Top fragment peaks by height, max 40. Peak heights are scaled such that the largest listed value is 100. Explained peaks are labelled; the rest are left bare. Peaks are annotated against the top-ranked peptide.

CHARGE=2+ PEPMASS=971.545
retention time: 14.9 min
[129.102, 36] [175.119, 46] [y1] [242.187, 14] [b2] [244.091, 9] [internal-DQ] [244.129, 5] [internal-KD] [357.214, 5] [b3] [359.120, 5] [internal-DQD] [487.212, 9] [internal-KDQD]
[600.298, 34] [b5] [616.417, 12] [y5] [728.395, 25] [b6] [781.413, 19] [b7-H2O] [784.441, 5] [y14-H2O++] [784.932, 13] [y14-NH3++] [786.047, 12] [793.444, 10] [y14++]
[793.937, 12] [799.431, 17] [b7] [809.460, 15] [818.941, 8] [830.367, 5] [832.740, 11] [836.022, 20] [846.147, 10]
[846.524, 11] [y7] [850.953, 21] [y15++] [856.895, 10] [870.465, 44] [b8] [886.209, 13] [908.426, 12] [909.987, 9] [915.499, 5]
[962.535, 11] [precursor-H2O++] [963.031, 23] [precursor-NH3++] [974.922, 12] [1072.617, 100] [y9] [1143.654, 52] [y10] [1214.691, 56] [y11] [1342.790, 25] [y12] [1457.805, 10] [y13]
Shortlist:
1. LKDQDKAAPEMVSLLKR | very high, 99%
Modifications: none | Theoretical neutral mass: 1941.0717 Da | Backbone bonds with an ion: 10 of 16 | Protein: Glutaryl-CoA dehydrogenase, mitochondrial (GCDH, Q92947) | Species: Homo sapiens | Measured neutral mass: 1941.075 Da | Residues whose order the peaks leave open: L1-K2, P9-E10, M11-V12, S13-K16

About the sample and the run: Biological source: Homo sapiens. The protease here was trypsin. The fragments were produced by HCD.